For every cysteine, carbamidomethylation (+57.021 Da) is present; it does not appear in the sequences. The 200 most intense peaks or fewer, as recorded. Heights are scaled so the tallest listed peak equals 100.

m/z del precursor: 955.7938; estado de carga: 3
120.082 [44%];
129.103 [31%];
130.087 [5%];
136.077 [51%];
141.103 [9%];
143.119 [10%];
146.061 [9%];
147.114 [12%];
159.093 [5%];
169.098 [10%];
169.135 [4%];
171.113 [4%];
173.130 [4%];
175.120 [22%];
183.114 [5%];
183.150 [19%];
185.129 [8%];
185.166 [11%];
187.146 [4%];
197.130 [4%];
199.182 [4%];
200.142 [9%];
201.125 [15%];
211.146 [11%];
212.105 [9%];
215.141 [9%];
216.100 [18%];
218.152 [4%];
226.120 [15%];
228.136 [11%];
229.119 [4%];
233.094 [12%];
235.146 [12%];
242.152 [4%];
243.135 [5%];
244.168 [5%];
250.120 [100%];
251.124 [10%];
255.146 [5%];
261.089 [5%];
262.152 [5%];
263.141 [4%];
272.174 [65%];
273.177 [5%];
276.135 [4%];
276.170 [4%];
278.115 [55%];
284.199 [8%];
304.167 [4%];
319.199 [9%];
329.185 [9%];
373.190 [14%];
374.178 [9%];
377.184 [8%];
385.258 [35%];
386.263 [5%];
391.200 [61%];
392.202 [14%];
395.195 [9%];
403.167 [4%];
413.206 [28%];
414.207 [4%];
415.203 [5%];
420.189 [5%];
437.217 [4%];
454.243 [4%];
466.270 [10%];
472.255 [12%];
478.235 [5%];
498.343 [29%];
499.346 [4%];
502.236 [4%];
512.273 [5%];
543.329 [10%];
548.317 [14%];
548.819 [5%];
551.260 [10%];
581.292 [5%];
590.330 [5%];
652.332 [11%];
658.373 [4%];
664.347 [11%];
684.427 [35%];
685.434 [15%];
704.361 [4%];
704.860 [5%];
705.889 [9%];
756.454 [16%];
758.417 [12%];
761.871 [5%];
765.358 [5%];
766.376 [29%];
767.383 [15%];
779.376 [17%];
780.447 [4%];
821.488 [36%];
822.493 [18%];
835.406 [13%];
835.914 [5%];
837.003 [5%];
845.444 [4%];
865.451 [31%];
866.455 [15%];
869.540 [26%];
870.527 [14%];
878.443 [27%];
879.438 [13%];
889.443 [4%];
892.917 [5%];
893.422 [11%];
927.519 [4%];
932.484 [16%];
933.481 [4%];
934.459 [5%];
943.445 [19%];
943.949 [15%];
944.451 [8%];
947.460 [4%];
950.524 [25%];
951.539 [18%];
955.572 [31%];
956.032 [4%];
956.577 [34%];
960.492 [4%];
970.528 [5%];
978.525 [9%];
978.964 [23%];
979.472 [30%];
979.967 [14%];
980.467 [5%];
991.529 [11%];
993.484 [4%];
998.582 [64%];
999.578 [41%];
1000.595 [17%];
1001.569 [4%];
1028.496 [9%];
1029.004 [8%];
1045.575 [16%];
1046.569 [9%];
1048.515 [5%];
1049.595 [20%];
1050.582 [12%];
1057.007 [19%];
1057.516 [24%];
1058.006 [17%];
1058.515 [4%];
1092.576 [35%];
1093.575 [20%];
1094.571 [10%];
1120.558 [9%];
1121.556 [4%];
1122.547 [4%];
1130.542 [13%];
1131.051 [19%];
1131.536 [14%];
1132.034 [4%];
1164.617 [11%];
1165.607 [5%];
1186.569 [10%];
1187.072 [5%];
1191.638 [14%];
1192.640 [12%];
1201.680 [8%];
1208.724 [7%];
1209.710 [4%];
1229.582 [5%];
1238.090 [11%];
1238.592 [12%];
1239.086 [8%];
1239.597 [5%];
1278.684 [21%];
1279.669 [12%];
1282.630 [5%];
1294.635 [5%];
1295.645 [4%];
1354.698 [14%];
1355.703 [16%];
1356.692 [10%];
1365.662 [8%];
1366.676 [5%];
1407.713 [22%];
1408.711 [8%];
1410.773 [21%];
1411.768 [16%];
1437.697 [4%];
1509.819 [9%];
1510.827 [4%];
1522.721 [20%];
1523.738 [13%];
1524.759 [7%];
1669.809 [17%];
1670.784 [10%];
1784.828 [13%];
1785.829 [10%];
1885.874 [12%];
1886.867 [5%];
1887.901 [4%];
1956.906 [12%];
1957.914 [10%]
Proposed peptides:
* NYLSQFGVATDFDENDVEHWLLPR (0.99)
PTMs: none; Calculated mass: 2864.3406 Da; Mass error: +6.6 ppm; Explained intensity: 48%; Cleavages seen: 21 of 23; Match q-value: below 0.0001; Observed mass: 2864.360 Da; Residues the ladder does not order: N1-Y2, E14-N15
Ions assigned:
- y1, 175.120
- y2, 272.174
- y3, 385.258
- y4, 498.343
- y5, 684.427
- y6, 821.488
- y7, 950.524
- y8, 1049.595
- y9, 1164.617
- y11, 1407.713
- y11 2+, 704.361
- y12, 1522.721
- y12 2+, 761.871
- y13, 1669.809
- y13 2+, 835.406
- y14, 1784.828
- y14 2+, 892.917
- y15, 1885.874
- y15 2+, 943.445
- y16, 1956.906
- y16 2+, 978.964
- y17 2+, 1028.496
- y18 2+, 1057.007
- y19 2+, 1130.542
- y21 2+, 1238.090
- y22 2+, 1294.635
- b2, 278.115
- b3, 391.200
- b4, 478.235
- y2-NH3, 255.146
- y21-NH3 2+, 1229.582
- b2-NH3, 261.089
- b3-H2O, 373.190
- b3-NH3, 374.178
- a2, 250.120
- internal VA-CO, 143.119
- internal VA, 171.113
- internal LS-CO, 173.130
- internal LS-H2O, 183.114
- internal LP-CO, 183.150
- internal LS, 201.125
- internal LP, 211.146
- internal SQ, 216.100
- internal GVA, 228.136
- internal VE, 229.119
- internal QF, 276.135
- internal FGV, 304.167
- internal LSQ, 329.185
- internal SQFG, 420.189
- immonium F, 120.082
- immonium Y, 136.077
- immonium W, 159.093
- a2 iso1, 251.124
- y2 iso1, 273.177
- y3 iso1, 386.263
- b3 iso1, 392.202
- y4 iso1, 499.346
- y5 iso1, 685.434
- y11 2+ iso1, 704.860
- y6 iso1, 822.493
- y13 2+ iso1, 835.914
- y15 2+ iso1, 943.949
- y15 2+ iso2, 944.451
- y16 2+ iso1, 979.472
- y16 2+ iso2, 979.967
- y16 2+ iso3, 980.467
- y17 2+ iso1, 1029.004
- y18 2+ iso1, 1057.516
- y19 2+ iso1, 1131.051
- y21 2+ iso1, 1238.592
- y21 2+ iso2, 1239.086
- y21 2+ iso3, 1239.597
- y11 iso1, 1408.711
- y14 iso1, 1785.829
- y15 iso1, 1886.867
- y16 iso1, 1957.914

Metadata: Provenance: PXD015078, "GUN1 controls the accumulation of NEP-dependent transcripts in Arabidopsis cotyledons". Source organism: Arabidopsis thaliana. Conditions of this sample: strain: Col-0; genotype: wild type; material: seedlings (cotyledons); treatment: lincomycin; time: 6 days after sowing; extract: soluble protein fraction. The digestion used trypsin. Instrument for these spectra: Q Exactive.